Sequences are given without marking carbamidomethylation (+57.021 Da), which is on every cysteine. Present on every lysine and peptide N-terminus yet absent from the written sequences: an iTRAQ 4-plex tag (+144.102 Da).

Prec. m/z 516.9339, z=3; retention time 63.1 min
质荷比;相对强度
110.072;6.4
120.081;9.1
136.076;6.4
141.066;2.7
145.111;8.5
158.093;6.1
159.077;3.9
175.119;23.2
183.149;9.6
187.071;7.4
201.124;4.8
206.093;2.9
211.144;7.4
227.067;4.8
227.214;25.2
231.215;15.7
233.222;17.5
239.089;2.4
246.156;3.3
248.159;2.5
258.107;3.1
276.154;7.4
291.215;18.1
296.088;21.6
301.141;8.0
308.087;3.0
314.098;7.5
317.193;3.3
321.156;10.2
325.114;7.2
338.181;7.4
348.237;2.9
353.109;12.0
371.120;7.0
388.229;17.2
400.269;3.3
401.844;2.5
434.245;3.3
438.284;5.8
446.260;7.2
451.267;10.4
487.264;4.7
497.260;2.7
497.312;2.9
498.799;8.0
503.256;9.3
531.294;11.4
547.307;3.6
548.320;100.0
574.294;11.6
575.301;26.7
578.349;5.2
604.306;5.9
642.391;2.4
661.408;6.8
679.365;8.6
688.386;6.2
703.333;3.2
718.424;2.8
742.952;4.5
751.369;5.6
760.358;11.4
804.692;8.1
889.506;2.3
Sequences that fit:
1) MIGELTGEADAAAR: 99%
Error: +4.1 ppm
Explained intensity: 25%
Cleavages seen: 12 of 13
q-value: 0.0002
Marked peaks:
- 575.30: b4
- 175.12: y1
- 388.23: y4
- 574.29: y6
- 760.36: y8
- 503.26: y5
- 276.15: b1
- 446.26: b3
- 688.39: b5
- 158.09: y1-NH3
- 547.31: a4
- 246.16: y2
- 317.19: y3
- 703.33: y7
- 258.11: GEA internal
- 248.16: a1

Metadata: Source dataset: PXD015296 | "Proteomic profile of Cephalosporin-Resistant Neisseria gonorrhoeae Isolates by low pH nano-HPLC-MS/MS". Species of origin: Neisseria gonorrhoeae. The digestion used trypsin. Instrument: Q Exactive.